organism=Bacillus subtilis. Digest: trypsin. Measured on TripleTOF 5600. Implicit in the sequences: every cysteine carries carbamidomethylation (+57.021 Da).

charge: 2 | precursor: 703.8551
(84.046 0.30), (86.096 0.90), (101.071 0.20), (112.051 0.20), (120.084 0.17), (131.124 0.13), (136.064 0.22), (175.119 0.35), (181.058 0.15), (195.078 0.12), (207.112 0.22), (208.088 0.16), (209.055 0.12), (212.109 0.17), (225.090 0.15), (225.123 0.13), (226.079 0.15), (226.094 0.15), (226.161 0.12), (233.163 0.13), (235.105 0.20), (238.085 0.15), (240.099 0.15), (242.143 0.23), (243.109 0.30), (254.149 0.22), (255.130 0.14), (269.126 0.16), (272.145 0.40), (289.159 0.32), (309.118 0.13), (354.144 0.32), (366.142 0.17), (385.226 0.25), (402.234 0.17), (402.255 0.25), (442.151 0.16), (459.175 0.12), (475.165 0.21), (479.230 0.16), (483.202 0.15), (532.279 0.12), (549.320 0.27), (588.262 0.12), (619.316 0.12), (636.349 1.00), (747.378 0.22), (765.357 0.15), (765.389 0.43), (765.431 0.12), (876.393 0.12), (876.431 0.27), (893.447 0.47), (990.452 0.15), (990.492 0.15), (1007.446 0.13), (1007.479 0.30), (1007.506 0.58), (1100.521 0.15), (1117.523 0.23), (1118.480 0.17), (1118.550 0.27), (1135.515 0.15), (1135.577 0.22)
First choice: GTIQNQESFLNR
Certainty: confident
Other candidates: nothing close
Chemical formula: C59H95N19O21 | Monoisotopic mass: 1405.6950 Da | Precursor error: +0.5 ppm | Bonds covered: 7 of 11 | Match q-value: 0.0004 | Protein match: Lactate utilization protein C (lutC, O32259) | Order taken from the database: G1-Q4, F9-L10
Peak labels:
* 86.10 = imm. L/I
* 101.07 = imm. Q
* 120.08 = imm. F
* 175.12 = y1
* 243.11 = internal QN
* 254.15 = b3-18
* 289.16 = y2
* 385.23 = y3-17
* 532.28 = y4-17
* 549.32 = y4
* 619.32 = y5-17
* 636.35 = y5
* 747.38 = y6-18
* 765.39 = y6
* 876.43 = y7-17
* 893.45 = y7
* 990.45 = y8-17
* 1007.48 = y8
* 1100.52 = b10-18
* 1117.52 = y9-18
* 1118.55 = b10